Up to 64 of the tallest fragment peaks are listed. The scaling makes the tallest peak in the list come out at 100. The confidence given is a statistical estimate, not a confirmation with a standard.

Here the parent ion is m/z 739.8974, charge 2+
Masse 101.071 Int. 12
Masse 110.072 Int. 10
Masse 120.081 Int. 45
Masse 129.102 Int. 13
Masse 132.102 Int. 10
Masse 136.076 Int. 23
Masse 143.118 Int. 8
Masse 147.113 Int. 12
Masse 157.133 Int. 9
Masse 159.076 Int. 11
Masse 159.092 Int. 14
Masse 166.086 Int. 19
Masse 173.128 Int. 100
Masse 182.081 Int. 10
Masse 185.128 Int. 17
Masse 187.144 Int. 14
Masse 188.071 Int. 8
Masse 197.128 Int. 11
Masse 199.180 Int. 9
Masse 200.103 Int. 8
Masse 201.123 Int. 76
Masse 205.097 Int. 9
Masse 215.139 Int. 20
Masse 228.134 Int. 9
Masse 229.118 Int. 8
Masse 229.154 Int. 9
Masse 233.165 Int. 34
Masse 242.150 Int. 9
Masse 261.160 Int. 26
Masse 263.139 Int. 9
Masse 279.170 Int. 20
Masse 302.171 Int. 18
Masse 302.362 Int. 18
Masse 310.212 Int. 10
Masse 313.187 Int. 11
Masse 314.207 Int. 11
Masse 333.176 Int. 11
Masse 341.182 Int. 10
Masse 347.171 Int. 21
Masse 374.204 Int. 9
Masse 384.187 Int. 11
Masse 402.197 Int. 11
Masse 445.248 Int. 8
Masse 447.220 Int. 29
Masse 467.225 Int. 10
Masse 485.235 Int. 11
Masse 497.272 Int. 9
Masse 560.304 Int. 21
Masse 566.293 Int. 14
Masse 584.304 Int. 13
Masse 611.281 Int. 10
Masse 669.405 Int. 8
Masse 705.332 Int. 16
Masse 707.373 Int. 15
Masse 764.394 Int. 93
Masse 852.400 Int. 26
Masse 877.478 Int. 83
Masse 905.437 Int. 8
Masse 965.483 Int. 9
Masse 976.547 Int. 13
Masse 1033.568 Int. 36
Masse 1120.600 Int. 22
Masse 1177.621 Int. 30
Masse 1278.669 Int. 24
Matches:
1) SLTGSGVLGFINGEK (prob. 99%)
Modified residues: none
Elemental formula: C65H107N17O22
Monoisotopic mass: 1477.7777 Da
Backbone bonds with an ion: 12 of 14
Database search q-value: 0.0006
Protein: P-type Zn(2+) transporter (cadA1, Q8RNN5)
Taxon: Legionella pneumophila
Measured neutral mass: 1477.780 Da
Order not shown by the fragments: S1-L2, G13-E14
Peak annotations: {"147.11": "y1", "333.18": "y3", "447.22": "y4", "560.30": "y5", "707.37": "y6", "764.39": "y7", "877.48": "y8", "976.55": "y9", "1033.57": "y10", "1120.60": "y11", "1177.62": "y12", "1278.67": "y13", "201.12": "b2", "302.17": "b3", "129.10": "y1-H2O", "341.18": "b4-H2O", "485.24": "b6-H2O", "584.30": "b7-H2O", "173.13": "a2", "159.08": "internal TG", "187.14": "internal LT-CO", "197.13": "internal LT-H2O", "205.10": "internal GF", "215.14": "internal LT", "228.13": "internal IN", "233.17": "internal FI-CO", "261.16": "internal FI", "120.08": "Imm-F"}

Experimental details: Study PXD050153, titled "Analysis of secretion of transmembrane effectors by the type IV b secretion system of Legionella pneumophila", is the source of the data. The specimen is from Legionella pneumophila. Enzymatic digestion was performed using trypsin. The mass spectrometer used was Q Exactive, with HCD as the fragmentation method.